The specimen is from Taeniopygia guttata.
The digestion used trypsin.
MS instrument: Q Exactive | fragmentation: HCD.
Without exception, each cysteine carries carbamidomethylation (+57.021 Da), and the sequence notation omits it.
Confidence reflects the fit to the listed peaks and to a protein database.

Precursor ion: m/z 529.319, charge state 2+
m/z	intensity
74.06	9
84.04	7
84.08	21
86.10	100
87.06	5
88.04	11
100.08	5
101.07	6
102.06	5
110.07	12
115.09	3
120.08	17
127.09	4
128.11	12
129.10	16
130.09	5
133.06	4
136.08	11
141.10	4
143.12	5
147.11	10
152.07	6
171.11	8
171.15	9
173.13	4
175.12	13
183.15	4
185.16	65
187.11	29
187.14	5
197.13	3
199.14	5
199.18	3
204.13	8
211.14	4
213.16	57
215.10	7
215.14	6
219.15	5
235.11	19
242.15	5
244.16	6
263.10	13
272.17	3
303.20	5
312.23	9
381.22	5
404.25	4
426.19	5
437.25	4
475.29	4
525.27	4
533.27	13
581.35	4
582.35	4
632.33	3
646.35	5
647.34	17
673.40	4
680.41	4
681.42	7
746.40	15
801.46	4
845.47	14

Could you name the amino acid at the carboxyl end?
The residue is lysine (K).

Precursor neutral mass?
Subtract 1.00728 from the m/z and multiply the result by 2: 1056.623 Da.

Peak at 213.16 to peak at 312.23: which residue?
With a residue mass of 99.07, valine (V) matches the gap of 99.07.

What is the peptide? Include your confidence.
1. VLVVGDATVGK (0.90)

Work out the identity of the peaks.
* 147.11 = y1
* 204.13 = y2
* 303.20 = y3
* 404.25 = y4
* 475.29 = y5
* 647.34 = y7
* 746.40 = y8
* 845.47 = y9
* 213.16 = b2
* 312.23 = b3
* 129.10 = y1-H2O
* 130.09 = y1-NH3
* 187.11 = y2-NH3
* 185.16 = a2
* 171.15 = int VV-CO
* 199.14 = int VV
* 74.06 = imm T
* 84.08 = imm K-NH3
* 86.10 = imm L/I
* 88.04 = imm D

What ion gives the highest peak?
The peak at m/z 86.10 belongs to imm L/I, i.e. the immonium ion of leucine or isoleucine.

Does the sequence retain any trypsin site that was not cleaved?
Missed cleavages: none.